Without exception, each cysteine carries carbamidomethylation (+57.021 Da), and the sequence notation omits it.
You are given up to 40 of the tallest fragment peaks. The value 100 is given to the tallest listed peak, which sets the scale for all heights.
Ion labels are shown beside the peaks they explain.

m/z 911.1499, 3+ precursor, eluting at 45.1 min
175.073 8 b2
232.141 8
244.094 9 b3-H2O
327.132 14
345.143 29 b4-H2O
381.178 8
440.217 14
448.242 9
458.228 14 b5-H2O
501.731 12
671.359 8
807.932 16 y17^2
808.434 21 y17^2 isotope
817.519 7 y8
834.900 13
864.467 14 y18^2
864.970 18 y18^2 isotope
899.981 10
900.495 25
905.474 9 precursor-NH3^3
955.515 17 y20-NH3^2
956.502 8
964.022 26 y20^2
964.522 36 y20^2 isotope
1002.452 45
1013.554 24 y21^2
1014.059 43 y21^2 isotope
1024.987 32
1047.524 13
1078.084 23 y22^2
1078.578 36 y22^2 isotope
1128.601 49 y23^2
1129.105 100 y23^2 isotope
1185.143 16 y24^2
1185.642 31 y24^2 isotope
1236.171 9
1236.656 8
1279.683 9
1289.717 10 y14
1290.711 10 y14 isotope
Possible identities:
1) SSSTLTEVQAISTHGGSVGDKITSLGAK, probable
Chemical formula: C114H195N33O44; Calculated monoisotopic mass: 2730.4036 Da; Bonds covered: 10 of 27; From protein: Asialoglycoprotein receptor 2 (ASGR2, P07307); Protein's organism: Homo sapiens; Order not shown by the fragments: S3-T4, Q9-A10, S12-H14, G15-D20, K21-K28

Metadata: Origin (species): Homo sapiens. The data were collected using HCD fragmentation.